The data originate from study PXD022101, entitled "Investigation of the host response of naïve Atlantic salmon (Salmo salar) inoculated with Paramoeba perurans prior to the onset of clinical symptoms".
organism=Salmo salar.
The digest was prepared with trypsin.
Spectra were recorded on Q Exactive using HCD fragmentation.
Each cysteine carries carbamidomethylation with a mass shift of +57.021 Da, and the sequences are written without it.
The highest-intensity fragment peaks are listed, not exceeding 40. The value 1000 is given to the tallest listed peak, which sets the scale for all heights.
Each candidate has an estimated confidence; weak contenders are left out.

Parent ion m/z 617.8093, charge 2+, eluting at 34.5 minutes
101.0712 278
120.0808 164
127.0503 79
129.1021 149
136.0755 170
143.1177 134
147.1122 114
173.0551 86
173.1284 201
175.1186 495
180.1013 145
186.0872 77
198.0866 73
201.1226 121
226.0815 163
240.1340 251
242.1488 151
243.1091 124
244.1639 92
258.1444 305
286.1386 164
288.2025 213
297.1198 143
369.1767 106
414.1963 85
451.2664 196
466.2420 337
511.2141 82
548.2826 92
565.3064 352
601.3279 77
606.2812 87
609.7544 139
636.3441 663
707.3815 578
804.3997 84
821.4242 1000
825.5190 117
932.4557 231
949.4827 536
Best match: N[+0.9840]GIQNAANYLR (98%)
PTMs: deamidation on N1
Elemental formula: C52H83N17O18
Theoretical neutral mass: 1233.6102 Da
Protein: Venom factor isoform X1 (LOC106592053, A0ABM3DZ83)
Position in protein: 1272-1282
Organism: Salmo salar
Observed mass: 1233.604 Da
Stretches of unproven order: N1-G2
Annotated peaks:
101.0712 278 <immonium Q>
120.0808 164 <n/a>
127.0503 79 <n/a>
129.1021 149 <n/a>
136.0755 170 <immonium Y>
143.1177 134 <n/a>
147.1122 114 <n/a>
173.0551 86 <b2>
173.1284 201 <n/a>
175.1186 495 <y1>
180.1013 145 <n/a>
186.0872 77 <internal-NA>
198.0866 73 <n/a>
201.1226 121 <n/a>
226.0815 163 <n/a>
240.1340 251 <n/a>
242.1488 151 <internal-IQ>
243.1091 124 <internal-QN>
244.1639 92 <n/a>
258.1444 305 <a3>
286.1386 164 <b3>
288.2025 213 <y2>
297.1198 143 <n/a>
369.1767 106 <n/a>
414.1963 85 <b4>
451.2664 196 <y3>
466.2420 337 <n/a>
511.2141 82 <b5-NH3>
548.2826 92 <y4-NH3>
565.3064 352 <y4>
601.3279 77 <n/a>
606.2812 87 <n/a>
609.7544 139 <n/a>
636.3441 663 <y5>
707.3815 578 <y6>
804.3997 84 <y7-NH3>
821.4242 1000 <y7>
825.5190 117 <n/a>
932.4557 231 <y8-NH3>
949.4827 536 <y8>